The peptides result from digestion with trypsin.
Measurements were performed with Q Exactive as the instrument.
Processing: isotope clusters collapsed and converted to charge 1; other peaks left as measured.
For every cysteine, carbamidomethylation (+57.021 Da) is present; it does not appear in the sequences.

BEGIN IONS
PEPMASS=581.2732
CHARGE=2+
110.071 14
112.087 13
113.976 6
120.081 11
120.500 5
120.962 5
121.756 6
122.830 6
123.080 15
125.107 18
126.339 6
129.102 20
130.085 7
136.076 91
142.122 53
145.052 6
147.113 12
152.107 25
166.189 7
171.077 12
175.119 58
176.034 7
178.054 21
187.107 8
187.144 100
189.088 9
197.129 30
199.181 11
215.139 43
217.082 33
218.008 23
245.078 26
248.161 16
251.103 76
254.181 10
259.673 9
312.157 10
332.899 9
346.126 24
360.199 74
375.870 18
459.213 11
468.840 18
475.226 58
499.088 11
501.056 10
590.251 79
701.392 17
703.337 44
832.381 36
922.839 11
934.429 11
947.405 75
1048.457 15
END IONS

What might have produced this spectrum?
LTDELN[+0.9840]DQGR (firm, 99%)

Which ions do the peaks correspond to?
112.087 [imm(R-NH3)] | 175.119 [y1] | 187.144 [a2] | 189.088 [int. TD-CO] | 197.129 [b2-H2O] | 215.139 [b2] | 217.082 [int. TD] | 245.078 [int. DE] | 312.157 [b3-H2O] | 346.126 [int. TDE] | 360.199 [y3] | 459.213 [b4] | 475.226 [y4] | 590.251 [y5] | 703.337 [y6] | 832.381 [y7] | 947.405 [y8] | 1048.457 [y9]

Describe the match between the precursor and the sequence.
The error is +0.8 ppm relative to the theoretical m/z of 581.2727.